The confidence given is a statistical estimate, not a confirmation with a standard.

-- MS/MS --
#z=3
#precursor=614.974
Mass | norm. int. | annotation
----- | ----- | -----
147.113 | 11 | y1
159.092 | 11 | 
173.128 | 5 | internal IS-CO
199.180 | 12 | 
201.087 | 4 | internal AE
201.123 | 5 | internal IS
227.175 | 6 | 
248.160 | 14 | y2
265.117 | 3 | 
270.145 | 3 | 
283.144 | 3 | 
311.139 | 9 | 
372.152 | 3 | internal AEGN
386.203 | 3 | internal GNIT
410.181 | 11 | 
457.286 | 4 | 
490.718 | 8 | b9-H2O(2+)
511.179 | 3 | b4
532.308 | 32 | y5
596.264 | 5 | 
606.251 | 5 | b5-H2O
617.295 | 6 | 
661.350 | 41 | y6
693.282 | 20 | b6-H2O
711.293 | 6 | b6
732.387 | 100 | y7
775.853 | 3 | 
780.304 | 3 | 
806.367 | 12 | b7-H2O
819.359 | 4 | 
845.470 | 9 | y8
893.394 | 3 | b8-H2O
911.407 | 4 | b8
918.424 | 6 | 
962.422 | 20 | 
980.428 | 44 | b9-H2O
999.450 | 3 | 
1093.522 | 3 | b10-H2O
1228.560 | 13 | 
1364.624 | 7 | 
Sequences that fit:
- EEDHISISSLAEGNITK - 99%
Monoisotopic mass: 1841.9007 Da
Share of listed intensity explained: 72%
Observed mass: 1841.900 Da

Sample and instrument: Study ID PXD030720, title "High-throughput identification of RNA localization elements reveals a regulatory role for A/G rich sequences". Organism(s): Mus musculus. Conditions of this sample: material: RNA pull-down eluate from differentiated neuronal cell lysate; extract: desthiobiotinylated RNA affinity purification. Proteins were digested with trypsin. The data come from Q Exactive HF. Processing: isotope clusters collapsed and converted to charge 1; other peaks left as measured.